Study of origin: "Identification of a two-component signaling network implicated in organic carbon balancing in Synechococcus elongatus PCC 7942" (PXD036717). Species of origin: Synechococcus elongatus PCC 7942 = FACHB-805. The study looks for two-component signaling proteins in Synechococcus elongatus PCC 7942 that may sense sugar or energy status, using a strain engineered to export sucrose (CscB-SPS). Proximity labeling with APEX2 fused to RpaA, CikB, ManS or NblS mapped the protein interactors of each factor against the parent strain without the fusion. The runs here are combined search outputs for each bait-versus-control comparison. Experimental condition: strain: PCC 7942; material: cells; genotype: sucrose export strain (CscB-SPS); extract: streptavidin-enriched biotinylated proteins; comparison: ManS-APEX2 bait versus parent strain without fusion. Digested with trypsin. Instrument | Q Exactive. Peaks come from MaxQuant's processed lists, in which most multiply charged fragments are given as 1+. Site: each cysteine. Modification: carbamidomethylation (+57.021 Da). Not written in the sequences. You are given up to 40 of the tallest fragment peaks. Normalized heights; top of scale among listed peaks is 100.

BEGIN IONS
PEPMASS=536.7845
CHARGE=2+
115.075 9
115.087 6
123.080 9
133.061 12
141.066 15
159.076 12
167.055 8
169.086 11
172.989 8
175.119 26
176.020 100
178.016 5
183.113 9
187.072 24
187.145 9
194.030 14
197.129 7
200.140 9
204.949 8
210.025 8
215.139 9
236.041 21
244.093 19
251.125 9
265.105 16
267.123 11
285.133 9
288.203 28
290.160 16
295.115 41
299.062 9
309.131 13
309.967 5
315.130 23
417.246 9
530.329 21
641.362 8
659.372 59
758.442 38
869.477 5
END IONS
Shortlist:
  ADQVELEIR	99%
Modified residues: none; Calculated mass: 1071.5560 Da; Mass error: -1.5 ppm; Intensity explained: 37%; Bond coverage: 7 of 8; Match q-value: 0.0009; Protein match: Small ribosomal subunit protein uS3 (rpsC, Q31L13); Protein positions: 61-69; Measured neutral mass: 1071.554 Da
Identified fragments:
ion	m/z
y1	175.119
y2	288.203
y3	417.246
y4	530.329
y5	659.372
y6	758.442
b2	187.072
b3	315.130
y5-18	641.362
y7-17	869.477
a2	159.076